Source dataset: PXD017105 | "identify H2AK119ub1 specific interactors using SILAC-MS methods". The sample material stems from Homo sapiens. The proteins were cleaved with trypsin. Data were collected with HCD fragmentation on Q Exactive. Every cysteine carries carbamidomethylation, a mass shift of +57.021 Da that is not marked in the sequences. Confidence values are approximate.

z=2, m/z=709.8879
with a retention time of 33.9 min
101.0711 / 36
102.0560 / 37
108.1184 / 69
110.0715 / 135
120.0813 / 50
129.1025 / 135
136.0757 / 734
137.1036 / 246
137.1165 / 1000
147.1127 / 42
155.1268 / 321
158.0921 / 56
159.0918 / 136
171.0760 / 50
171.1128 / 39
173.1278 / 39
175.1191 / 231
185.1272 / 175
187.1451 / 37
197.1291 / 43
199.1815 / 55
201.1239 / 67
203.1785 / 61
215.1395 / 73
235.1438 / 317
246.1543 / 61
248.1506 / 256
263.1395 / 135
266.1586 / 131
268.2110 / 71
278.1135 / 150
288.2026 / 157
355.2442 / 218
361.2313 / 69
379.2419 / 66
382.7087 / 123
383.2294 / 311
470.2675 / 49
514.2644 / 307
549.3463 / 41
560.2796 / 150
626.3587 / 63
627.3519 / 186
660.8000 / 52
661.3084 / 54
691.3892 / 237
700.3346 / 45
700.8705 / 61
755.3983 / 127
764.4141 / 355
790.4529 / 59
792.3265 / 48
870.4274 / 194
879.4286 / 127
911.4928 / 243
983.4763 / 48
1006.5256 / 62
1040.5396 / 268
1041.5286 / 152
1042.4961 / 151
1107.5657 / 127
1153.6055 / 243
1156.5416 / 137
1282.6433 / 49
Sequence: K(+8)ELGLDEGVDSLK(+8)
P(correct): 0.99
Also possible: none close
Mods: a heavy SILAC label on K1 and a heavy SILAC label on K13 | Monoisotopic mass: 1417.7635 Da | Intensity explained: 33% | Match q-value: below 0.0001 | Protein match: DnaJ homolog subfamily C member 9 (DNAJC9, Q8WXX5) | Location: 205-217 | Species: Homo sapiens | Observed mass: 1417.761 Da | Order not fixed by the main ion series: G4-L5, G8-V9
Fragment matches:
137.1165  y1-H2O
155.1268  y1
1040.5396  y10
248.1506  b2-H2O
1153.6055  y11
355.2442  y3
870.4274  y8
266.1586  b2
755.3983  y7
268.2110  y2
361.2313  b3-H2O
379.2419  b3
626.3587  y6
1282.6433  y12
470.2675  y4
549.3463  b5
102.0560  imm E